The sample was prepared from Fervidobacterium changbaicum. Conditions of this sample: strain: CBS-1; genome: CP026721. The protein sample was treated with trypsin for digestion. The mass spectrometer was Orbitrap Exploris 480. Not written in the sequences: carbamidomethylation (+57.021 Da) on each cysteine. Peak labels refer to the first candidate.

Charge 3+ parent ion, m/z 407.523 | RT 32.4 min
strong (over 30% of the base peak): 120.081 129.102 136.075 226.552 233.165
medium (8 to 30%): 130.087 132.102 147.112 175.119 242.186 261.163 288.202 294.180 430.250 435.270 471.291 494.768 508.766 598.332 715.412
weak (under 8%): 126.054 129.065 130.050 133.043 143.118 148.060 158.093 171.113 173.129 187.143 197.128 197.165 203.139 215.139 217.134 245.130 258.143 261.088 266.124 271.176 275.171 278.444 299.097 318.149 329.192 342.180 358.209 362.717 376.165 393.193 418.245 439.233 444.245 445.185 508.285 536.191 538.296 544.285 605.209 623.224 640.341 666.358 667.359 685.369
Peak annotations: [(175.12, "y1 +R"), (288.20, "y2 +L"), (435.27, "y3 +F"), (598.33, "y4 +Y"), (685.37, "y5 +S"), (376.17, "b3 +KSC"), (536.19, "b4 +C"), (623.22, "b5 +S"), (158.09, "y1-NH3"), (271.18, "y2-NH3"), (418.25, "y3-NH3"), (667.36, "y5-H2O"), (605.21, "b5-H2O"), (120.08, "imm. F"), (133.04, "imm. C(cam)"), (136.08, "imm. Y")]
Peptide call: KSCCSYFLR 99%
Modified residues: only the fixed ones; Elemental formula: C52H81N15O15S2; Matched intensity: 31%; Backbone bonds with an ion: 6 of 8; Protein: PSP1 C-terminal domain-containing protein (CBS1_09185, A0ABX5QTT0); Residues: 167-175; Measured neutral mass: 1219.547 Da; Residues whose order the peaks leave open: K1-C3